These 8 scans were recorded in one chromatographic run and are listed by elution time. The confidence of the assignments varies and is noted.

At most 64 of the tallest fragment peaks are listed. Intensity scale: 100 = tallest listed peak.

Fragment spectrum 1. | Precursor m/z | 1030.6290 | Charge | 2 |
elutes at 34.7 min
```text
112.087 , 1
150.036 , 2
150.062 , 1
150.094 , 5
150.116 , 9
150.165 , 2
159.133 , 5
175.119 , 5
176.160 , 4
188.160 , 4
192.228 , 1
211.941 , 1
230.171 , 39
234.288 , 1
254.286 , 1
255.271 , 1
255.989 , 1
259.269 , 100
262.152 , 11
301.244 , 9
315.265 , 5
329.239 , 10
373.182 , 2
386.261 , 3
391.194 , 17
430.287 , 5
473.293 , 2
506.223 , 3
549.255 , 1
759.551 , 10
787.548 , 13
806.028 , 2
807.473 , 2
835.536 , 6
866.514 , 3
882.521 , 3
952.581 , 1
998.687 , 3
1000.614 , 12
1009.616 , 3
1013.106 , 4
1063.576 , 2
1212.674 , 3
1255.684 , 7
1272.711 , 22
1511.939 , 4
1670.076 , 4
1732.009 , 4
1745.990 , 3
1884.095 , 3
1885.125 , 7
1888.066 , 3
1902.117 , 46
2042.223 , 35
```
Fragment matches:
  175.119 y1
  262.152 y2
  391.194 y3
  506.223 y4
  1272.711 y9
  329.239 b1
  430.287 b2
  787.548 b3
  1885.125 b11
  373.182 y3-H2O
  1255.684 y9-NH3
  301.244 a1
  759.551 a3
  882.521 int PLAQK[+229.1629]D
  112.087 immonium R-NH3
  230.171 cleaved tag
Call: [+229.1629]-VTK[+229.1629]PLAQK[+229.1629]DESR as its M+1 isotope (0.80) or [+229.1629]-VTK[+229.1629]PLAQ[+0.9840]K[+229.1629]DESR (0.15)
The extra dalton could be deamidation or an isotope peak.

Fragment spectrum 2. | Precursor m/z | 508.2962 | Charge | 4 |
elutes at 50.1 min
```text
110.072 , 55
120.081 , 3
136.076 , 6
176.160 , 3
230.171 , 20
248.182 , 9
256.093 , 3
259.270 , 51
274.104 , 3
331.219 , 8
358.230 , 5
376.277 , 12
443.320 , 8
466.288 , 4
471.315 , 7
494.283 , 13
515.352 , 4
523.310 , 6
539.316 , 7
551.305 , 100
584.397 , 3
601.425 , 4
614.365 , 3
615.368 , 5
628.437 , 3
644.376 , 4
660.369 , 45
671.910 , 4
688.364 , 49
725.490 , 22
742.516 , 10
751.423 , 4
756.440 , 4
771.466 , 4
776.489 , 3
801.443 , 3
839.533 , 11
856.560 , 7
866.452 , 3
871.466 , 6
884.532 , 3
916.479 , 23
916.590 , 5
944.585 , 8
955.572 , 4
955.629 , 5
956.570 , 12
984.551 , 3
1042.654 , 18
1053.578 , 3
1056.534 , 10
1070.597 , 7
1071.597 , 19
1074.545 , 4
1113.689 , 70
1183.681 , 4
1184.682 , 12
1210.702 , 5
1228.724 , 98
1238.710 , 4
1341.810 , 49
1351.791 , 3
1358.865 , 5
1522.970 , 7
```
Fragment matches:
  376.277 y1
  742.516 y4
  856.560 y5
  955.629 y6
  1042.654 y7
  1113.689 y8
  1228.724 y9
  1341.810 y10
  331.219 b1
  494.283 b2
  551.305 b3
  688.364 b4
  801.443 b5
  916.479 b6
  1074.545 b8
  515.352 y2-NH3
  628.437 y3-NH3
  725.490 y4-NH3
  839.533 y5-NH3
  1056.534 b8-H2O
  466.288 a2
  523.310 a3
  660.369 a4
  256.093 int N[+0.9840]AS-H2O
  274.104 int N[+0.9840]AS
  110.072 immonium H
  136.076 immonium Y
  230.171 cleaved tag
Call: [+229.1629]-TYGHLN[+0.9840]ASVNPLRK[+229.1629] as its M+1 isotope (0.90)

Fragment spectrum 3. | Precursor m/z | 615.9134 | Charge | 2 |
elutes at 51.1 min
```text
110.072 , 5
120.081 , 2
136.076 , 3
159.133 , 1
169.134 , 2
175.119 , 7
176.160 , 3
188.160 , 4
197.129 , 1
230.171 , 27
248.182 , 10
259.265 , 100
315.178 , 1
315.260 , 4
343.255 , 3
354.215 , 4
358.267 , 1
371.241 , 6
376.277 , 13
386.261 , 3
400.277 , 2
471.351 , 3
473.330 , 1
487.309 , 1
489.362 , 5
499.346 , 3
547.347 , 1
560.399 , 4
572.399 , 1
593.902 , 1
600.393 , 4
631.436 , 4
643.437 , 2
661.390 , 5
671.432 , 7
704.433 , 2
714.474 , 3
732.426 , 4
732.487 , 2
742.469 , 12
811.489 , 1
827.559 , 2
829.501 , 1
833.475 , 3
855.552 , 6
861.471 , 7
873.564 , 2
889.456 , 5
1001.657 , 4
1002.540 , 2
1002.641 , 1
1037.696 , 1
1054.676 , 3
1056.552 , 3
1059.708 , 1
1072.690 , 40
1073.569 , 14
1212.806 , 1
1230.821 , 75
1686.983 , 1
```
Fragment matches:
  376.277 y1
  489.362 y2
  560.399 y3
  631.436 y4
  873.564 y6
  487.309 b2
  600.393 b3
  671.432 b4
  742.469 b5
  855.552 b6
  358.267 y1-H2O
  471.351 y2-H2O
  572.399 a3
  643.437 a4
  714.474 a5
  827.559 a6
  1230.821 precursor
  230.171 cleaved tag
Call: K[+229.1629]ELAAIK[+229.1629] (0.55) or [+229.1629]-KELAAIK[+229.1629] (0.30)
Too few site-determining ions to place the modification firmly.

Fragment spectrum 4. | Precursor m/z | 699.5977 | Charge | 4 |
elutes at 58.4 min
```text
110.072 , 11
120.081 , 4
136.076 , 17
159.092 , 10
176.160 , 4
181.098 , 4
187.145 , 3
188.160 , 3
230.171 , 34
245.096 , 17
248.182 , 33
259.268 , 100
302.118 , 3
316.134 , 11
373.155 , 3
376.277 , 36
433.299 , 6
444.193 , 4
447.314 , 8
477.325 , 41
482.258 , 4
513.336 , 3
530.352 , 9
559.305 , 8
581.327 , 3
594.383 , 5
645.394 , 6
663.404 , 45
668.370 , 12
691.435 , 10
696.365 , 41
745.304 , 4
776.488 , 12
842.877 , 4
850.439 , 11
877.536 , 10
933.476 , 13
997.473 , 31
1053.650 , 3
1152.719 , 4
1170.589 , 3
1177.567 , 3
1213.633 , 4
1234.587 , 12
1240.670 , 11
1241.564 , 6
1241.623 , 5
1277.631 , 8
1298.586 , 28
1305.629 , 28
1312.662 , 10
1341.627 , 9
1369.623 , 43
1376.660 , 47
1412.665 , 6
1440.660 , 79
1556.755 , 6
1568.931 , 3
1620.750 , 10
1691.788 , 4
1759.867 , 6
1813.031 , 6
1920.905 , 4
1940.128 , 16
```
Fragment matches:
  376.277 y1
  477.325 y2
  663.404 y3
  776.488 y4
  877.536 y5
  559.305 b4
  696.365 b5
  850.439 b7
  1241.564 b10
  1298.586 b11
  1369.623 b12
  1440.660 b13
  842.877 b15++
  645.394 y3-H2O
  1240.670 y8-H2O
  1620.750 b15-CH4SO
  1691.788 b16-CH4SO
  668.370 a5
  1341.627 a12
  1412.665 a13
  245.096 int PM[+15.9949]
  316.134 int APM[+15.9949]
  110.072 immonium H
  136.076 immonium Y
  159.092 immonium W
  230.171 cleaved tag
Call: [+229.1629]-ANSGHPGM[+31.9898]PMGAAPM[+15.9949]AYTLWTK[+229.1629] (0.75) or [+229.1629]-ANSGHPGMPM[+31.9898]GAAPM[+15.9949]AYTLWTK[+229.1629] (0.10)
Too few site-determining ions to place the modification firmly.

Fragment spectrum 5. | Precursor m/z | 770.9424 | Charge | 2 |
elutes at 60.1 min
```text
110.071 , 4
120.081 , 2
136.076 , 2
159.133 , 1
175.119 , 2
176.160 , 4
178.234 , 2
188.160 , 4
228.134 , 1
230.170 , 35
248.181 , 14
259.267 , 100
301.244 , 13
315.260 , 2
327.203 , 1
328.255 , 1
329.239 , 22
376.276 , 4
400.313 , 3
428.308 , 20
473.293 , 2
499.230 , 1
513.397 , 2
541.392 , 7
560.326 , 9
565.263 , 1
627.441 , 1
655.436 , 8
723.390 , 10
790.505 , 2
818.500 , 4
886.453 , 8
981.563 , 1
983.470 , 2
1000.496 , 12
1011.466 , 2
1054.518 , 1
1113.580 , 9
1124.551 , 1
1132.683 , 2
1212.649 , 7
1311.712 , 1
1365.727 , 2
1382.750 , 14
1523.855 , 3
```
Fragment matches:
  376.276 y1
  473.293 y2
  560.326 y3
  723.390 y4
  886.453 y5
  1000.496 y6
  1113.580 y7
  1212.649 y8
  329.239 b1
  428.308 b2
  541.392 b3
  655.436 b4
  818.500 b5
  981.563 b6
  983.470 y6-NH3
  301.244 a1
  400.313 a2
  513.397 a3
  627.441 a4
  790.505 a5
  228.134 int IN
  327.203 int VIN
  136.076 immonium Y
  230.170 cleaved tag
Call: [+229.1629]-VVINYYSN[-17.0265]K[+229.1629] (0.75) or anything else (0.25)

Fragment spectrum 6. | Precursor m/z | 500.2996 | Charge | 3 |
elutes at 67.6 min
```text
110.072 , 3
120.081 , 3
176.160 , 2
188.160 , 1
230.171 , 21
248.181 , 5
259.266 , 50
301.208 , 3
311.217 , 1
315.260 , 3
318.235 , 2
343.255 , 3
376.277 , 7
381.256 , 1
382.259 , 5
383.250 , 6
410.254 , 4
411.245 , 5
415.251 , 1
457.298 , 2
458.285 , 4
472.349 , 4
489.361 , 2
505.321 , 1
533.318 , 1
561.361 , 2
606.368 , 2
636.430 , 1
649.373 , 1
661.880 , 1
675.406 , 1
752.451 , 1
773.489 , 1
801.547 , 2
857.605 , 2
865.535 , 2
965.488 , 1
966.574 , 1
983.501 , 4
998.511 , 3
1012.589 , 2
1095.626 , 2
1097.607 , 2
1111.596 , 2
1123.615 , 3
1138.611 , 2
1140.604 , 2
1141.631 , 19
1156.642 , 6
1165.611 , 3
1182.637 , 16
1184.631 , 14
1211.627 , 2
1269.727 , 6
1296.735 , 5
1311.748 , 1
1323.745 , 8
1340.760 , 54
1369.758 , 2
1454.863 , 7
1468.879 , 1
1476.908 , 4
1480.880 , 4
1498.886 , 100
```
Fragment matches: no assignments
Call: none found

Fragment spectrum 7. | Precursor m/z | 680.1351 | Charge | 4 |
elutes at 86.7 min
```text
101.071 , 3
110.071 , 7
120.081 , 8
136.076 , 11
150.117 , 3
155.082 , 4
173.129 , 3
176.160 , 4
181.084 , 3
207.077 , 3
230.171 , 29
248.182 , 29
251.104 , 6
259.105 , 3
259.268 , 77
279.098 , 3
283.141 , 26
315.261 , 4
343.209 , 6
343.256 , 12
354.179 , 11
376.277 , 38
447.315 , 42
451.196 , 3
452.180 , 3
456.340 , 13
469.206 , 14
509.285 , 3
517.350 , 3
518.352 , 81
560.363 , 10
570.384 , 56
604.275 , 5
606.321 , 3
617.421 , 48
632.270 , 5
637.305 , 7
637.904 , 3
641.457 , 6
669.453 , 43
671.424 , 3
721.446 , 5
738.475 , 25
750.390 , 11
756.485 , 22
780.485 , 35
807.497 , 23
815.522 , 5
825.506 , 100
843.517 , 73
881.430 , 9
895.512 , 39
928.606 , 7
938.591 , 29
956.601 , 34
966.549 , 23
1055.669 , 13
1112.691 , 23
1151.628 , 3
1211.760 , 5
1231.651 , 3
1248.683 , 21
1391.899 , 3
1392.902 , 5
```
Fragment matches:
  376.277 y1
  447.315 y2
  518.352 y3
  617.421 y4
  780.485 y5
  895.512 y6
  966.549 y7
  1151.628 y9
  1248.683 y10
  343.256 b1
  456.340 b2
  570.384 b3
  669.453 b4
  756.485 b5
  843.517 b6
  956.601 b7
  1055.669 b8
  1112.691 b9
  1211.760 b10
  1231.651 y10-NH3
  738.475 b5-H2O
  825.506 b6-H2O
  938.591 b7-H2O
  315.261 a1
  641.457 a4
  815.522 a6
  928.606 a7
  155.082 int PG
  251.104 int N[+0.9840]Y-CO
  259.105 int SGN
  279.098 int N[+0.9840]Y
  283.141 int PGQ
  354.179 int PGQA
  469.206 int PGQAN[+0.9840]
  632.270 int PGQAN[+0.9840]Y
  101.071 immonium Q
  136.076 immonium Y
  230.171 cleaved tag
Call: [+229.1629]-IINVSSIVGVSGNPGQAN[+0.9840]YVAAK[+229.1629] (0.99)

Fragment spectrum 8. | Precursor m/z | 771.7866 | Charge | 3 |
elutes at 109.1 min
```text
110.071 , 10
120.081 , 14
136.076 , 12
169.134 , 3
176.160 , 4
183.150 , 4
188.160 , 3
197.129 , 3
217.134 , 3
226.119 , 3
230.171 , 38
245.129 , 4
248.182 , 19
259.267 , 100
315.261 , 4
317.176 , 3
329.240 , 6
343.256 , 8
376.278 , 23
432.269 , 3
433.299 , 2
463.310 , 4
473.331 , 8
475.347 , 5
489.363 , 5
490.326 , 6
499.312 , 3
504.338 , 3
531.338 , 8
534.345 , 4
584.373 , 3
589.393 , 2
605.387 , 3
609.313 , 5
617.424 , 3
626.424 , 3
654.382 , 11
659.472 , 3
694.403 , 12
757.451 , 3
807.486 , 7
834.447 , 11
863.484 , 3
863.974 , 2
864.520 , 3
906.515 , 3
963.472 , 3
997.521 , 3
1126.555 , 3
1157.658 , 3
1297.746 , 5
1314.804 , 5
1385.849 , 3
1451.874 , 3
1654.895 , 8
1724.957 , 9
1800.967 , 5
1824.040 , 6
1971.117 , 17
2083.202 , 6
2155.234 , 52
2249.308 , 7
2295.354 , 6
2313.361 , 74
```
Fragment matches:
  376.278 y1
  475.347 y2
  659.472 y4
  1724.957 y15
  1824.040 y16
  1971.117 y17
  343.256 b1
  490.326 b2
  589.393 b3
  1654.895 b14
  315.261 a1
  2313.361 precursor
  120.081 immonium F
  230.171 cleaved tag
Call: [+229.1629]-LFVGSEGTLGIVTEAIVK[+229.1629] with a sodium ion in place of a proton (+21.982 Da); the site is not settled (0.30) or anything else (0.70)

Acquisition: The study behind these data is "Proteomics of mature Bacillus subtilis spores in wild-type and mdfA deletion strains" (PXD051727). Taxon: Bacillus subtilis PY79. enzyme=trypsin. Instrument of acquisition: Orbitrap Fusion.